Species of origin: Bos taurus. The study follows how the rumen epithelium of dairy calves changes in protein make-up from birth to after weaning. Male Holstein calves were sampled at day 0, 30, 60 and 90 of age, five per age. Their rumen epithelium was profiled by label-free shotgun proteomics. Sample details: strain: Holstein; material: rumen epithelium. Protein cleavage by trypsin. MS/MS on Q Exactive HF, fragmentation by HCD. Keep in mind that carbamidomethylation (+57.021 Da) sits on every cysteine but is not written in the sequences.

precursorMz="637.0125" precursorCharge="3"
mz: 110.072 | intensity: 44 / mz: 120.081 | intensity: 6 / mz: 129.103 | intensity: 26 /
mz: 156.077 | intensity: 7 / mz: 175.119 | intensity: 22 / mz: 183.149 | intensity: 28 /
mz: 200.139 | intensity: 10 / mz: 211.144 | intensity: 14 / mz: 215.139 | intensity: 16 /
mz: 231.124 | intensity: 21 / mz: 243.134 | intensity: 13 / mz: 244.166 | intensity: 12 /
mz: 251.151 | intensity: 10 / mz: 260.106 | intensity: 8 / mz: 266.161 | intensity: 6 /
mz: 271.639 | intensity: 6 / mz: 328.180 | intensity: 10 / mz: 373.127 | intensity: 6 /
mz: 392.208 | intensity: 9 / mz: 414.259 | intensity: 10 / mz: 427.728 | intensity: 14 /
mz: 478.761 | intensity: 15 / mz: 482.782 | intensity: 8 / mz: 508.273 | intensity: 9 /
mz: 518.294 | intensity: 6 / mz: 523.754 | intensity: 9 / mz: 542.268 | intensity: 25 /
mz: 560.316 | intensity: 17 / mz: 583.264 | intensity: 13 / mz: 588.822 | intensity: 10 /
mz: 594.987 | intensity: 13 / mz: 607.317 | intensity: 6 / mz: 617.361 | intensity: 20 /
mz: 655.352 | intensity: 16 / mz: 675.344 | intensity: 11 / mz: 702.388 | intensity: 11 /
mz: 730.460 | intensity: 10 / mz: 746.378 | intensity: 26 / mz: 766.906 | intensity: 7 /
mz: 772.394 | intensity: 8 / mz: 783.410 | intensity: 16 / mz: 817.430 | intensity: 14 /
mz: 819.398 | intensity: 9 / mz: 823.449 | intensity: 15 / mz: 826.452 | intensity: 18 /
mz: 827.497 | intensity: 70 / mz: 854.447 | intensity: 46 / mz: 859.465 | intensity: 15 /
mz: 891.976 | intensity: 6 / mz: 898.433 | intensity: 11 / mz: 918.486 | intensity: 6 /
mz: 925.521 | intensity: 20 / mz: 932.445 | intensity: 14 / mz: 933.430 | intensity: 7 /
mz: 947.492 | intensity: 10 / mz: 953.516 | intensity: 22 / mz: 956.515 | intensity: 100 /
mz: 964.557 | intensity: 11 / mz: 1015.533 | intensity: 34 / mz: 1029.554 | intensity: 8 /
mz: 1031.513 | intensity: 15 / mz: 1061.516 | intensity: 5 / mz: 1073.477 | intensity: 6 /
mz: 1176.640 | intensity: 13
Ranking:
- RQEQIQAVPLADSQAVR | 0.99
PTMs: none
Elemental formula: C80H137N27O27
Backbone bonds with an ion: 10 of 16
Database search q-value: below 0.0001
Neutral mass: 1908.016 Da
Assignments: y1 (175.12) | b4^2 (271.64) | b5^2 (328.18) | b6^2 (392.21) | b7^2 (427.73) | y9^2 (478.76) | b4 (542.27) | y5 (560.32) | b5 (655.35) | y6 (675.34) | y7 (746.38) | b6 (783.41) | a7 (826.45) | b7 (854.45) | y8 (859.47) | a8 (925.52) | b8 (953.52) | y9 (956.52)